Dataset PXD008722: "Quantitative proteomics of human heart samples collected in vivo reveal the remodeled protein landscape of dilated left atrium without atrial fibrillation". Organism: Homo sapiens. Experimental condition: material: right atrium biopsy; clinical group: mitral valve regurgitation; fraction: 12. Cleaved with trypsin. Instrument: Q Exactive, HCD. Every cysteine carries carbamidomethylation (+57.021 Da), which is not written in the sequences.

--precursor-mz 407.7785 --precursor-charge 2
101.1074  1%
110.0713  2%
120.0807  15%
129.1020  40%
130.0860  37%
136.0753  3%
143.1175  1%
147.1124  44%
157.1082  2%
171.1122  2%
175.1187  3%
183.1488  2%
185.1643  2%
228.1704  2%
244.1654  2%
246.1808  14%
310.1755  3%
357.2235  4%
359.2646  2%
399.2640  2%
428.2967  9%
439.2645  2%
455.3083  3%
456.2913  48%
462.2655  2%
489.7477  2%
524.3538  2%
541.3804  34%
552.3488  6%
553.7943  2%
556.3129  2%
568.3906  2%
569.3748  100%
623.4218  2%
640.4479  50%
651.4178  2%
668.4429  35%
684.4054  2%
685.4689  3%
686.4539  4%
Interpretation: RLSVLVK, likely or RSLVLVK, long shot
The fragments do not clearly separate these candidates.
Labelled peaks (top candidate):
147.11: y1 +K
246.18: y2 +V
359.26: y3 +L
357.22: b3 +RLS
456.29: b4 +V
569.37: b5 +L
668.44: b6 +V
129.10: y1-H2O
130.09: y1-NH3
228.17: y2-H2O
439.26: b4-NH3
552.35: b5-NH3
651.42: b6-NH3
428.30: a4
541.38: a5
640.45: a6
399.26: p-NH3++
101.11: Imm-K